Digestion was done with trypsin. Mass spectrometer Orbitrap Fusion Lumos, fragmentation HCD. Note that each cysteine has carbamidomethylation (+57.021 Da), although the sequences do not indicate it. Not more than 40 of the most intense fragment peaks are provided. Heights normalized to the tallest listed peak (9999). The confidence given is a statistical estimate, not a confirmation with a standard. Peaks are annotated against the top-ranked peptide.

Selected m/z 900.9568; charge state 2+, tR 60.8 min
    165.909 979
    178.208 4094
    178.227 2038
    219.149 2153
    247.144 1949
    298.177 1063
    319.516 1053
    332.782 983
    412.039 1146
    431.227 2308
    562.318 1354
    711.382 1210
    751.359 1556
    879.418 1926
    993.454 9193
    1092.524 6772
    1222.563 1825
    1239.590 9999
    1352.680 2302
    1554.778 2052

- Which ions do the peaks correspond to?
  751.359: y5, 879.418: y6, 993.454: y7, 1092.524: y8, 1239.590: y9, 1352.680: y10, 1554.778: y12, 247.144: b2, 562.318: b5, 1222.563: y9-17, 431.227: b4-18, 219.149: a2

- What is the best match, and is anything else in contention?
  1. FVTTLFVNQSSK(gg)CR, very strong, 99%

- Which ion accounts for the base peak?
  The ion y9 accounts for m/z 1239.590: the last 9 residues (FVNQSSKCR), charge 1+.

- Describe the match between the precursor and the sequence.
  Calculated m/z 900.9567 implies an error of +0.1 ppm.